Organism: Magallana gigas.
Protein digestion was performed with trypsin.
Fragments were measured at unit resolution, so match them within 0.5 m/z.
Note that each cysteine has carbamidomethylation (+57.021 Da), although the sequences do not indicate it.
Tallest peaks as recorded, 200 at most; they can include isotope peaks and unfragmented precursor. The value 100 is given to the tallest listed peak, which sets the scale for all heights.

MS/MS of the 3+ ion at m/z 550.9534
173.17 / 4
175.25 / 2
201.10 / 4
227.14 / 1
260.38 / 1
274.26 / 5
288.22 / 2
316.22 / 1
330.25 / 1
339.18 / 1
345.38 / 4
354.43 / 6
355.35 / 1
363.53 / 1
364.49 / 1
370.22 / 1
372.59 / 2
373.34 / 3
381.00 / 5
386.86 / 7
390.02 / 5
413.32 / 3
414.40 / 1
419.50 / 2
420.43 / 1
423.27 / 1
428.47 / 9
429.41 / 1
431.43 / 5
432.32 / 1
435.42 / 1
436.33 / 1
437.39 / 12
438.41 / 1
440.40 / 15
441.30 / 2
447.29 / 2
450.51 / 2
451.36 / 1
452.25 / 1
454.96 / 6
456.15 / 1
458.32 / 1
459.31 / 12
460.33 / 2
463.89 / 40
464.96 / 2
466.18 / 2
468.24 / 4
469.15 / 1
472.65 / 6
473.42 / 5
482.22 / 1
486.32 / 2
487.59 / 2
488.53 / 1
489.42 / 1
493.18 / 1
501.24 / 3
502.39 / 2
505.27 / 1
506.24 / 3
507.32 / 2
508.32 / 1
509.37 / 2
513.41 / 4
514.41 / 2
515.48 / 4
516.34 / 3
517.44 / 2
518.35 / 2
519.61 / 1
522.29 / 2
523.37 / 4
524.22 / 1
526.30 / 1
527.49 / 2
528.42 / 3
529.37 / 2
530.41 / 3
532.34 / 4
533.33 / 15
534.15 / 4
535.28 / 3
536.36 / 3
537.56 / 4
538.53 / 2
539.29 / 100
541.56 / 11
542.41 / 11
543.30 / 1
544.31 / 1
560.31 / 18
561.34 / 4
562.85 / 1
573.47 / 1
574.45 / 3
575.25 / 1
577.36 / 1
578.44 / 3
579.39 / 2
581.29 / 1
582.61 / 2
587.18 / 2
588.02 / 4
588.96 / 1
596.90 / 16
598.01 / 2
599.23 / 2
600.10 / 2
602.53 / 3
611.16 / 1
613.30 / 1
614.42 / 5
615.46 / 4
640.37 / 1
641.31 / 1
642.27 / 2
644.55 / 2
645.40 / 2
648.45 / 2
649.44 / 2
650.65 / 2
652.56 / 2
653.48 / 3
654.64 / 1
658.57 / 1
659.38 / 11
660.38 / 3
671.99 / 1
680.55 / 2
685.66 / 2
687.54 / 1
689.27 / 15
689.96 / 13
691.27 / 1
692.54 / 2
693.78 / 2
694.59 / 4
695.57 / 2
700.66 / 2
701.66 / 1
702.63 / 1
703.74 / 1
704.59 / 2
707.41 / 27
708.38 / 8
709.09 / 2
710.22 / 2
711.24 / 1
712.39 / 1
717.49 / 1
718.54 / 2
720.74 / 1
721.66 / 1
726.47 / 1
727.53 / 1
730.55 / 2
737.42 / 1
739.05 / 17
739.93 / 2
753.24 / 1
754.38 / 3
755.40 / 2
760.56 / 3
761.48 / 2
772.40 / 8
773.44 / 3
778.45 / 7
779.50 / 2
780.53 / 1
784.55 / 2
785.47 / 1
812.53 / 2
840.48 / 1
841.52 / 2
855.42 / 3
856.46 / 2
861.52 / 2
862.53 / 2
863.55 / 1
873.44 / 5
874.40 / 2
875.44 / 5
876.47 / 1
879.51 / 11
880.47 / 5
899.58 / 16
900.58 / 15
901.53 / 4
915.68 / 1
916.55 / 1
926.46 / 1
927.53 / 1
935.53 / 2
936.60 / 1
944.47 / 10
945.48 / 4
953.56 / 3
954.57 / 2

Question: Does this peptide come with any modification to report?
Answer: No reportable modification.

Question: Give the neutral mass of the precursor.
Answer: Multiplying (m/z − 1.00728) by 3 gives a neutral mass of 1649.838 Da.

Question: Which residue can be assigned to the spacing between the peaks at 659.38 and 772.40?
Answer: The gap equals 113.02 and corresponds to leucine or isoleucine (L/I), which has a residue mass of 113.08.

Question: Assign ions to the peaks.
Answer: 274.26 y2, 428.47 b8-H2O²⁺, 437.39 b8²⁺, 440.40 y8²⁺, 459.31 y4, 460.33 y4+i, 463.89 b9-H2O²⁺, 560.31 y5, 561.34 y5+i, 596.90 b11²⁺, 642.27 b6-NH3, 659.38 b6, 660.38 b6+i, 689.27 b13²⁺, 707.41 y6, 708.38 y6+i, 739.05 b14²⁺, 772.40 b7, 773.44 b7+i, 778.45 y7, 779.50 y7+i, 873.44 b8, 874.40 b8+i, 879.51 y8, 880.47 y8+i, 944.47 b9, 945.48 b9+i

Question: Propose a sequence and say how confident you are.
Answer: QSLTNDITAFTNAVR (99%)

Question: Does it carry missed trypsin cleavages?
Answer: None were missed.

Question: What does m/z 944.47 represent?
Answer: The m/z 944.47 peak is b9, meaning the first 9 residues (QSLTNDITA), charge 1+.

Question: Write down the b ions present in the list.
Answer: b6, b7, b8, b9, b11, b13 and b14.

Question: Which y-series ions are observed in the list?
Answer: y2, y4, y5, y6, y7 and y8.